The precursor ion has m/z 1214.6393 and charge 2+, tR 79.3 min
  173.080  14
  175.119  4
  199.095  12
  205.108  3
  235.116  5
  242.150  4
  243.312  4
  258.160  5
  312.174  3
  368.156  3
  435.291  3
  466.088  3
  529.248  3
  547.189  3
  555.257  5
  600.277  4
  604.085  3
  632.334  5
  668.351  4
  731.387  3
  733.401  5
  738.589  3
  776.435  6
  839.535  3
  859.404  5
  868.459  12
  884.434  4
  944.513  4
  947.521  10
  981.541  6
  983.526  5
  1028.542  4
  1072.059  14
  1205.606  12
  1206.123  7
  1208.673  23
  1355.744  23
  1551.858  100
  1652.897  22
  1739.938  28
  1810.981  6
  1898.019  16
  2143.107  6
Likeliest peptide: WVSGTSASTPVFGGILSLINEHR 0.99
Modifications: none
Chemical formula: C109H170N30O33
Precursor error: +3.9 ppm
Backbone bonds with an ion: 15 of 22
From protein: Tripeptidyl-peptidase 1 (TPP1, O14773)
Location: 470-492
Observed mass: 2427.264 Da
Stretches of unproven order: W1-V2, G4-T5, P10-V11, G13-I15, S17-L18, N20-E21
Assigned peaks: y1 at 175.119, a2 at 258.160, y2 at 312.174, y4 at 555.257, b6-H2O at 600.277, y5 at 668.351, y14++ at 776.435, b9-H2O at 859.404, y7 at 868.459, y8 at 981.541, y20++ at 1028.542, y21++ at 1072.059, p-NH3++ at 1206.123, y11 at 1208.673, y12 at 1355.744, y14 at 1551.858, y15 at 1652.897, y16 at 1739.938, y17 at 1810.981, y18 at 1898.019, y21 at 2143.107

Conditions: This one is from Homo sapiens. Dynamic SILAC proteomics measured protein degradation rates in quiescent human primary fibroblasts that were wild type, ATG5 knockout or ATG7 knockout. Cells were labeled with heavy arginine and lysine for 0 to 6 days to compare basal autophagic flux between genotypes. The sample: strain: HCA2-hTert; material: primary fibroblasts; genotype: ATG7 knockout; treatment: heavy SILAC labeling (13C6 Arg, 13C6 Lys); time: 4 days of labeling; medium: SILAC MEM with 15% dialyzed FBS; setting: confluent quiescent culture. The method of fragmentation was HCD.